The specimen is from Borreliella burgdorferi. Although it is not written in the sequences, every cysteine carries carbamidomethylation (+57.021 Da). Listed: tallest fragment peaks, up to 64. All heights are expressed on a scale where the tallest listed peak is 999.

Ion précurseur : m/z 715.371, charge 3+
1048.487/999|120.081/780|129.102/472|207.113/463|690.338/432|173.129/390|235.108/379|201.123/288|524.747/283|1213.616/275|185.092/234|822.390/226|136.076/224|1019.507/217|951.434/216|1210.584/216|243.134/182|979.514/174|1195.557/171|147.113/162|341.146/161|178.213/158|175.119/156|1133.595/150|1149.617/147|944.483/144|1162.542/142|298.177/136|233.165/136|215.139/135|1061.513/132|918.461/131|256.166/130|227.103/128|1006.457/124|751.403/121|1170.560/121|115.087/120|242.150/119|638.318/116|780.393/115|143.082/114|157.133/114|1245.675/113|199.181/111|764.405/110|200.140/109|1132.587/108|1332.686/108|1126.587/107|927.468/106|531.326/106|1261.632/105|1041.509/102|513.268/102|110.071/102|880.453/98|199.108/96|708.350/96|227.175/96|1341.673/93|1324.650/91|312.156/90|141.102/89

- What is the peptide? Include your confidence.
  AALESIAFQSFDILN(+0.98)TM(+15.99)KK
Reliability: secure

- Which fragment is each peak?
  [(115.087, "a2"), (120.081, "immonium F"), (129.102, "y1-H2O"), (143.082, "b2"), (147.113, "y1"), (256.166, "b3"), (638.318, "y5"), (751.403, "y6"), (780.393, "y13^2+"), (880.453, "y15^2+"), (979.514, "y8"), (1126.587, "y9"), (1149.617, "y10-CH4SO"), (1213.616, "y10"), (1324.650, "y11-NH3"), (1341.673, "y11")]

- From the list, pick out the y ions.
  y1, y5, y6, y8, y9, y10, y11, y13 and y15.

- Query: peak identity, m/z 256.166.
  The ion b3 gives the peak at m/z 256.166; it corresponds to the first 3 residues (AAL), charge 1+.